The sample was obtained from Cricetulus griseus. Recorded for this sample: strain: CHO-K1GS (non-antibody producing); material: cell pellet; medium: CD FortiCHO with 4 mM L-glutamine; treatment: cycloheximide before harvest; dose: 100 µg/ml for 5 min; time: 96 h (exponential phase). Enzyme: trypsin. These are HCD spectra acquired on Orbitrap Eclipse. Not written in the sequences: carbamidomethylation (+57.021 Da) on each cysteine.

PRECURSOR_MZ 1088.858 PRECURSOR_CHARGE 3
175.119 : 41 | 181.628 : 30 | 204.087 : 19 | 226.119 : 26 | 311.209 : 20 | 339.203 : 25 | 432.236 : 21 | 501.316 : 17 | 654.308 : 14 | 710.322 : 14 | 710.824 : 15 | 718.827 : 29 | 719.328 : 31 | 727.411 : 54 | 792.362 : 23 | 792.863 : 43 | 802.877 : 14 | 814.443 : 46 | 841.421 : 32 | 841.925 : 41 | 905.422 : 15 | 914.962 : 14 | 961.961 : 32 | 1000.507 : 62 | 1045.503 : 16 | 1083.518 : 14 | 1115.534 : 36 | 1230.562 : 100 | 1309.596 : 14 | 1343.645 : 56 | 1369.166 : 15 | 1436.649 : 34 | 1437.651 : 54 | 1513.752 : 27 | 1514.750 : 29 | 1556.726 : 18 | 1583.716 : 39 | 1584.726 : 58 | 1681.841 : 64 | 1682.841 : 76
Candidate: QFRPPMGGYCLEFPAGLIDDGESPEAAALR
Match probability: 90%
Could also be: none found
Modified residues: only the fixed ones
Molecular formula: C144H218N38O45S2
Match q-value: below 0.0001
Peak assignments:
| m/z | ion |
|---|---|
| 1230.56 | y12 |
| 1682.84 | y17 isotope |
| 1681.84 | y17 |
| 1000.51 | y10 |
| 1584.73 | b13 isotope |
| 1343.65 | y13 |
| 727.41 | y7 |
| 1437.65 | b12 isotope |
| 814.44 | y8 |
| 792.86 | b13 2+ isotope |
| 841.93 | y17 2+ isotope |
| 175.12 | y1 |
| 1583.72 | b13 |
| 1115.53 | y11 |
| 1436.65 | b12 |
| 841.42 | y17 2+ |
| 719.33 | b12 2+ isotope |
| 718.83 | b12 2+ |
| 1514.75 | y15 isotope |
| 1513.75 | y15 |
| 226.12 | internal-PAG |
| 339.20 | internal-PAGL |
| 792.36 | b13 2+ |
| 432.24 | b3 |
| 501.32 | y5 |
| 914.96 | y18 2+ |
| 654.31 | b11 2+ |
| 1309.60 | b24-NH3 2+ |